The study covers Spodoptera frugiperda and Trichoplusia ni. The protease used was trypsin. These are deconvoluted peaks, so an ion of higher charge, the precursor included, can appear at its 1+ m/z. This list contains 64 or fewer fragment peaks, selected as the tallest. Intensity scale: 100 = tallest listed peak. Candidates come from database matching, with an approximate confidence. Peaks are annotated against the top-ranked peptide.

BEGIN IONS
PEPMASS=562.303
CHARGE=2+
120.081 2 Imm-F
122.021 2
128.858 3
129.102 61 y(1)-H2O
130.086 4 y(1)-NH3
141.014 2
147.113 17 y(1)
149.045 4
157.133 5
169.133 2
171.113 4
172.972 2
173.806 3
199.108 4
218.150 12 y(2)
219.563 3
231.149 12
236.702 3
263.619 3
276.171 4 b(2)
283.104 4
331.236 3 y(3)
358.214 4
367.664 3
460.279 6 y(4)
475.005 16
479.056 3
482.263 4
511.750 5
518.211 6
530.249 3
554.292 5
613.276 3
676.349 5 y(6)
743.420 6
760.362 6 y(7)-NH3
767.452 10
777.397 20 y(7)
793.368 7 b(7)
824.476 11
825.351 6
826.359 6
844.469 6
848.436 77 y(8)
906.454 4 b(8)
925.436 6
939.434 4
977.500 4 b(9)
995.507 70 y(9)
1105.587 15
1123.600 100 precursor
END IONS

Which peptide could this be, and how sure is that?
KFATTDELAK (prob. 0.99)

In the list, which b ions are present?
b2, b7, b8 and b9.